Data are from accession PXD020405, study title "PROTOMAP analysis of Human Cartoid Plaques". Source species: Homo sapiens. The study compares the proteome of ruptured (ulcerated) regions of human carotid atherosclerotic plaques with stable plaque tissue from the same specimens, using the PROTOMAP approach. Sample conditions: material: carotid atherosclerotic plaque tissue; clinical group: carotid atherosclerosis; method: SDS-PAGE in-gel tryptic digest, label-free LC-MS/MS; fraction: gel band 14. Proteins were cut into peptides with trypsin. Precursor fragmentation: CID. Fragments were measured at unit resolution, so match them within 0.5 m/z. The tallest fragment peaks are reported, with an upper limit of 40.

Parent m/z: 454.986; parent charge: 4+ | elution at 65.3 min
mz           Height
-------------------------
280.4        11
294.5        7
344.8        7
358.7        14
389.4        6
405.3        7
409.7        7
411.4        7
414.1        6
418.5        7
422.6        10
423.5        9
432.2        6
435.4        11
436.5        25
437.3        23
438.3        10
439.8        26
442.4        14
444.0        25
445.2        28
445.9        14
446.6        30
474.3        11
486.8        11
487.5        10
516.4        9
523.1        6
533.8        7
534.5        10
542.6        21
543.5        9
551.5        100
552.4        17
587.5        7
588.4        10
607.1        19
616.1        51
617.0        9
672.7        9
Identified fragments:
mz,ion
516.4,y4
422.6,y7 2+
486.8,y8 2+
551.5,y9 2+
672.7,y11 2+
474.3,b3
616.1,y10 2+ or b9 2+
What it could be:
* [+57.0215]-C[+57.0215]KQLEEEQQALQKK | moderate, 65%
* C[+57.0215]K[+57.0215]QLEEEQQALQKK | very weak, 15%
* C[+57.0215]KQLE[+57.0215]EEQQALQKK | very weak, 5%
* something else | very weak, 15%
Protein: Tropomyosin beta chain (TPM2, P07951)
Taxon: Homo sapiens
Neutral mass: 1815.915 Da